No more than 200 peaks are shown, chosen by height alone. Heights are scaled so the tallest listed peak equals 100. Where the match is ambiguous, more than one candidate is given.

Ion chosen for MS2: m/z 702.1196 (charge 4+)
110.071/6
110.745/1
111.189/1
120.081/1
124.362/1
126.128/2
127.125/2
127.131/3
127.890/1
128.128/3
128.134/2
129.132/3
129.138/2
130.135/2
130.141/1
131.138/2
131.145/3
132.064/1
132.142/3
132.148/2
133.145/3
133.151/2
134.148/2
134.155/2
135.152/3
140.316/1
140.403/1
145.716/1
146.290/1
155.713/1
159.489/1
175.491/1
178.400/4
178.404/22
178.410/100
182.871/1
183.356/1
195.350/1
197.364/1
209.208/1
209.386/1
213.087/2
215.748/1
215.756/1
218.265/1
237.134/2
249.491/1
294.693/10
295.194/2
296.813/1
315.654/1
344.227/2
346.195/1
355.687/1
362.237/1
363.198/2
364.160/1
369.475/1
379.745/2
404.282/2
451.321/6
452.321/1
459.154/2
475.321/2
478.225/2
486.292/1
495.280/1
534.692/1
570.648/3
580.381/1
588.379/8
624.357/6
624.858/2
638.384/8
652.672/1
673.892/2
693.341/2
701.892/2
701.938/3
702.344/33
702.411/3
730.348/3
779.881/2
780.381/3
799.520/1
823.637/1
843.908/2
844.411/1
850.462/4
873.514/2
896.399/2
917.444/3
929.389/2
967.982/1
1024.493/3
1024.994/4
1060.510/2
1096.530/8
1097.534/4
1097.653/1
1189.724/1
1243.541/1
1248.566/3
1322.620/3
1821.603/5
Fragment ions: 294.693 y2++, 638.384 b3+, 588.379 y2+, 1096.530 b7+, 451.321 y1+, 110.071 H immonium, 624.357 y9++, 1097.534 b7+ M+1, 850.462 b5+, 1024.994 b16++ M+1, 1024.493 b16++, 135.152 reporter ion, 132.142 reporter ion, 128.128 reporter ion, 1322.620 b9+, 730.348 b10++, 780.381 b11++ M+1, 133.145 reporter ion, 570.648 y13+++, 917.444 b14++, 129.132 reporter ion, 131.145 reporter ion, 127.131 reporter ion, 475.321 b2+, 132.148 reporter ion, 128.134 reporter ion, 127.125 reporter ion, 133.151 reporter ion, 126.128 reporter ion, 459.154 internal-PDMD, 130.135 reporter ion, 134.155 reporter ion, 779.881 b11++, 873.514 y5+, 129.138 reporter ion, 843.908 b13++, 673.892 y10++, 131.138 reporter ion, 624.858 y9++ M+1, 134.148 reporter ion, 379.745 y4++, 344.227 y3++, 295.194 y2++ M+1, 844.411 b13++ M+1, 362.237 b1+, 452.321 y1+ M+1, 652.672 y15+++, 495.280 y11+++, 130.141 reporter ion, 364.160 internal-PEH, 120.081 F immonium
Sequences that fit:
#1 (tmtpro)-GLYPDMDPEHVGAFVDAVHK(tmtpro) [0.99]
Formula: C115[13C]14H195N27[15N]4O36S; Precursor error: +1.4 ppm; Matched intensity: 39%; Bond coverage: 15 of 19; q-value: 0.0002; Protein match: Uroporphyrinogen decarboxylase (UROD, P06132); Precursor neutral mass: 2804.449 Da; Peptide ends: one end was not made by the enzyme; Stretches of unproven order: P4-D5, M6-D7, P8-E9, G12-A13

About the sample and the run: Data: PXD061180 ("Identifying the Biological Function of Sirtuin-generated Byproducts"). The sample was prepared from Homo sapiens. Sample conditions: strain: HCT116; material: cell lysate; extract: soluble fraction after 48-58 °C heat gradient; multiplexed treatments: water control, O-acetyl-ADP-ribose, ADP-ribose, nicotinamide, NAD, AMP (1 mM each). The digesting enzyme was trypsin. The mass spectrometer used was Orbitrap Fusion Lumos, with HCD as the fragmentation method.